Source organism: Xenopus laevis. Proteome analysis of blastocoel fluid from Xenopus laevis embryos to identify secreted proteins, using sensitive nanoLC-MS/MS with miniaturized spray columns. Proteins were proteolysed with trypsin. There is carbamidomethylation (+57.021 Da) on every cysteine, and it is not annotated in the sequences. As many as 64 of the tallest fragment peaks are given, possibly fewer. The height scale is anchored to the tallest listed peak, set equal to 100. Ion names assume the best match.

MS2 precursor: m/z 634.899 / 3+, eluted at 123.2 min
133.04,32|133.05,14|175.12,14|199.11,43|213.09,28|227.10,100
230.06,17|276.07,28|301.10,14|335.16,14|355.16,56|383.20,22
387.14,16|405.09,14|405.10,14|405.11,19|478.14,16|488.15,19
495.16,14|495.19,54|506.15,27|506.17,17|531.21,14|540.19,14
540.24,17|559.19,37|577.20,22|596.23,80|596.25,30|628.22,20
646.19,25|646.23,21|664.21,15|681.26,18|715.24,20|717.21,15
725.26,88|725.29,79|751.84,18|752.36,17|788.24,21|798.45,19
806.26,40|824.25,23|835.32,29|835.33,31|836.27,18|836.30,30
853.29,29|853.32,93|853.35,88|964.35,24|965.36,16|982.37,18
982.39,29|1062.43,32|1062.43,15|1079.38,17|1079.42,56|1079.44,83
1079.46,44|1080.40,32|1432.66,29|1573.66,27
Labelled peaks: 175.12: y_1 | 495.19: y_3 | 596.23: y_4 | 725.26: y_5 | 853.32: y_6 | 982.37: y_7 | 1079.42: y_8 | 276.07: b_2 | 405.10: b_3 | 506.15: b_4 | 577.20: b_5 | 664.21: b_6 | 824.25: b_7 | 478.14: y_3-NH3 | 835.32: y_6-H2O | 836.30: y_6-NH3 | 964.35: y_7-H2O | 965.36: y_7-NH3 | 1062.43: y_8-NH3 | 531.21: y_8-H2O(2+) | 488.15: b_4-H2O | 559.19: b_5-H2O | 646.23: b_6-H2O | 806.26: b_7-H2O | 133.04: a_1 | 199.11: internal PE-CO | 227.10: internal PE | 355.16: internal PEQ
Peptide call: CDETASCPEQETCCR
P(correct): 0.99
PTMs: only the fixed ones | Elemental formula: C69H111N23O32S4 | Share of listed intensity explained: 53% | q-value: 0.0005 | Protein match: Granulin L homeolog isoform X1 (grn.L, A0A1L8ES81) | Protein positions: 369-383 | Species: Xenopus laevis | Neutral mass: 1901.675 Da